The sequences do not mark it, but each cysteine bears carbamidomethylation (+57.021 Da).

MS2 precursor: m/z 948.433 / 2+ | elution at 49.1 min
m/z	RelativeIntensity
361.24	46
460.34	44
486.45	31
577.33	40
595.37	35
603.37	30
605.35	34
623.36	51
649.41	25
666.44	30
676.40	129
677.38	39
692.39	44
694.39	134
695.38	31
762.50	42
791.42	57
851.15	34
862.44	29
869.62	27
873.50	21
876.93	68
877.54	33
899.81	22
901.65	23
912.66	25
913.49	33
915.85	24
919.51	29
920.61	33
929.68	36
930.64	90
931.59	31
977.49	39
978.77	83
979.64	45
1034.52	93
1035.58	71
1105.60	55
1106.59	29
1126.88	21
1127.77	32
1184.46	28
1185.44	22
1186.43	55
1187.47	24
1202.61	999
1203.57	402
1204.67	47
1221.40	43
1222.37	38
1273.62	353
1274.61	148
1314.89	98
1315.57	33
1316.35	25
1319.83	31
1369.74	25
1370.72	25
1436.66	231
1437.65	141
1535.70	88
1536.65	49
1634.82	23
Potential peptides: {"TCVVYAPAGWVDSEADR": "99%"}
Modifications: only the fixed ones
Molecular formula: C82H122N22O28S
Bonds covered: 8 of 16
Protein: 1,4-alpha-glucan branching enzyme (CHLRE_06g270100v5, A0A2K3DNA7)
Location: 834-850
Species: Chlamydomonas reinhardtii
Observed mass: 1894.851 Da
Order taken from the database: T1-C2, P7-A8, W10-V11, S13-R17
Fragment ions: 460.34 [b4] | 577.33 [y5] | 595.37 [a5] | 605.35 [b5-H2O] | 623.36 [b5] | 666.44 [a6] | 676.40 [b6-H2O] | 692.39 [y6] | 694.39 [b6] | 695.38 [b6 isotope] | 862.44 [b8] | 919.51 [b9] | 977.49 [y8] | 1034.52 [y9] | 1035.58 [y9 isotope] | 1202.61 [y11] | 1203.57 [y11 isotope] | 1204.67 [b11] | 1273.62 [y12] | 1274.61 [y12 isotope] | 1436.66 [y13] | 1437.65 [y13 isotope] | 1535.70 [b14 or y14] | 1634.82 [y15]

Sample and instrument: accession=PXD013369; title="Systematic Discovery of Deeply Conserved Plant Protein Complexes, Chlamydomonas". Source organism: Chlamydomonas reinhardtii. Recorded for this sample: run type: fraction series; material: whole cells; fraction: 50. The protein sample was treated with trypsin for digestion. Acquired with CID fragmentation. Expect fragment mass errors of up to 0.5 m/z.